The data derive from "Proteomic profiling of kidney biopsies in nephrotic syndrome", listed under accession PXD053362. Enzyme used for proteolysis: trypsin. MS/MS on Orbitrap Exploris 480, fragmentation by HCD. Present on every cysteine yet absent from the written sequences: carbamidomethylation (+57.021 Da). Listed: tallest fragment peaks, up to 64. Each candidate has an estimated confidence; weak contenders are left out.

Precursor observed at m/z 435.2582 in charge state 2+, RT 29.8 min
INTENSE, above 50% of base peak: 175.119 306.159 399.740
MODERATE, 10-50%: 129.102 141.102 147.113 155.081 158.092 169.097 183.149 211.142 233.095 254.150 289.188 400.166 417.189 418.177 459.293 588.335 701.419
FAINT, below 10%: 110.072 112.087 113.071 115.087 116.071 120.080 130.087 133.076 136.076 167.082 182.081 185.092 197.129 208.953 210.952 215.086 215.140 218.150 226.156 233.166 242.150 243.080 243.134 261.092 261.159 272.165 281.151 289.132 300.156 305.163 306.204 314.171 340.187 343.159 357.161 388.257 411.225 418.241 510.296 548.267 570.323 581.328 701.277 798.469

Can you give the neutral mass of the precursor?
From (m/z − 1.00728) × 2 we get 868.502 Da.

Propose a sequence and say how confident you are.
APLEAVAAK 99%

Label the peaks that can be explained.
y(1)-H2O 129.10
y(1)-NH3 130.09
a(2) 141.10
y(1) 147.11
b(2) 169.10
y(2) 218.15
internal-AVA 242.15
y(3) 289.19
internal-EAV 300.16
internal-LEA 314.17
internal-PLE 340.19
y(4) 388.26
y(8)++ 399.74
b(4) 411.23
y(5) 459.29
internal-PLEAV 510.30
y(6)-H2O 570.32
b(6) 581.33
y(6) 588.34
y(7) 701.42
y(8) 798.47

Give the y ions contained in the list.
y1, y2, y3, y4, y5, y6, y7 and y8.

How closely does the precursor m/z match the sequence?
From the calculated m/z, 435.2582, an error of 0.0 ppm follows.

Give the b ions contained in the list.
b2, b4 and b6.

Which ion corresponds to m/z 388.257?
m/z 388.257, ion y(4), the last 4 residues (VAAK), charge 1+.